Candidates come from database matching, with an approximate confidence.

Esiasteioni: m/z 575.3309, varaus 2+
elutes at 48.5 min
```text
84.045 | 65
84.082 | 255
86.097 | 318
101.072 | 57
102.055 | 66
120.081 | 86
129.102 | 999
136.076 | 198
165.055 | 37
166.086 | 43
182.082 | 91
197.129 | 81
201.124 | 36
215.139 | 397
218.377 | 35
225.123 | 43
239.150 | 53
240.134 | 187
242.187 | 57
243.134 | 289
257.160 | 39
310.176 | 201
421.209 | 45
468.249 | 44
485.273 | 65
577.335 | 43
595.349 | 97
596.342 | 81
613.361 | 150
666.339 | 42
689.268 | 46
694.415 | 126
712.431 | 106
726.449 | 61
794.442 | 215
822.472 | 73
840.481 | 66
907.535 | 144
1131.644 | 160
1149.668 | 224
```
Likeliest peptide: ELIKEVQKY (confidence 95%); else EILKVEQKY (confidence 5%)
Different peptides fit this precursor.
PTMs: none | Theoretical neutral mass: 1148.6441 Da | Matched intensity: 59% | Bonds covered: 7 of 8 | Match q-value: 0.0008 | Measured neutral mass: 1148.647 Da
Fragment matches, assuming the first: imm. E-H2O = 84.045; imm. K-NH3 = 84.082; imm. L/I = 86.097; imm. Q = 101.072; a1 = 102.055; imm. Y = 136.076; y1 = 182.082; a2 = 215.139; b2-H2O = 225.123; int(IK) = 242.187; b2 = 243.134; int(QK) = 257.160; y2 = 310.176; y3-NH3 = 421.209; int(KEVQ) = 485.273; b5-H2O = 595.349; b5 = 613.361; y5 = 666.339; b6-H2O = 694.415; b6 = 712.431; y6 = 794.442; b7-H2O = 822.472; b7 = 840.481; y7 = 907.535

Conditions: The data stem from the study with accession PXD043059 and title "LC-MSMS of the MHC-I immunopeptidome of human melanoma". The sample was obtained from Homo sapiens. Sample details: extract: MHC class I immunoprecipitated peptides. Enzyme field: none; sample not digested. Data were collected on orbitrap.